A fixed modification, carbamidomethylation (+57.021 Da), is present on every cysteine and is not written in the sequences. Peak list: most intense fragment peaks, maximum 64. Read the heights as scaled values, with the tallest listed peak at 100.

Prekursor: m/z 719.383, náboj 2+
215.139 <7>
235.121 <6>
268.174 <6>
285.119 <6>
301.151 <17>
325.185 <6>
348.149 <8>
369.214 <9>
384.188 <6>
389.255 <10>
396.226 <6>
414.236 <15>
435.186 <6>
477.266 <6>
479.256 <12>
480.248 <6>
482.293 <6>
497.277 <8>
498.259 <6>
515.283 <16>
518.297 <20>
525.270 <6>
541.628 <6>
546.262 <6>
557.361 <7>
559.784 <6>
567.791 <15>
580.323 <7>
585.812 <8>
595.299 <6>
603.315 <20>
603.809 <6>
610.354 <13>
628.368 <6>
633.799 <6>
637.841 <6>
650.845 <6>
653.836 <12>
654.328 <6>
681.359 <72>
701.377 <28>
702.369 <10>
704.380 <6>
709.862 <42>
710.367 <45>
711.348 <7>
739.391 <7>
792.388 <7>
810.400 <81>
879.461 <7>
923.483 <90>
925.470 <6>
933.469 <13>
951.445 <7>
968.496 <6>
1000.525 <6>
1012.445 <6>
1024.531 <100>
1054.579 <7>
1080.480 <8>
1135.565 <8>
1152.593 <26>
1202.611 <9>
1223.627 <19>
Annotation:
mz,ion
389.255,y3 +LTR
518.297,y4 +E
681.359,y5 +Y
810.400,y6 +E
923.483,y7 +L
1024.531,y8 +T
1152.593,y9 +Q
1223.627,y10 +A
215.139,b2 +LT
414.236,b4 +AQ
515.283,b5 +T
628.368,b6 +L
792.388,y6-18
1135.565,y9-17
567.791,y9-18^2+
603.315,y10-18^2+
603.809,y10-17^2+
653.836,y11-18^2+
654.328,y11-17^2+
396.226,b4-18
497.277,b5-18
498.259,b5-17
610.354,b6-18
301.151,int(TAQ)
Peptide: LTAQTLEYELTR, probability 99%
Mods: none; Elemental formula: C63H104N16O22; Calculated monoisotopic mass: 1436.7511 Da; Intensity explained: 61%; Bond coverage: 8 of 11; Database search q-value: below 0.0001; Observed mass: 1436.751 Da; Order not fixed by the main ion series: L1-T2, L10-R12

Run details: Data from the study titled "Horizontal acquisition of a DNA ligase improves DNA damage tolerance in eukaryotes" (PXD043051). Sample source (organism): Adineta vaga. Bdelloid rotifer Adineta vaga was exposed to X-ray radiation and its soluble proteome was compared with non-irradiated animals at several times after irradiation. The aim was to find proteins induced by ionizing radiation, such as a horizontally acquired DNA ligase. Experimental condition: material: whole animal soluble protein extract. The sample was digested using trypsin. Measured on timsTOF Pro.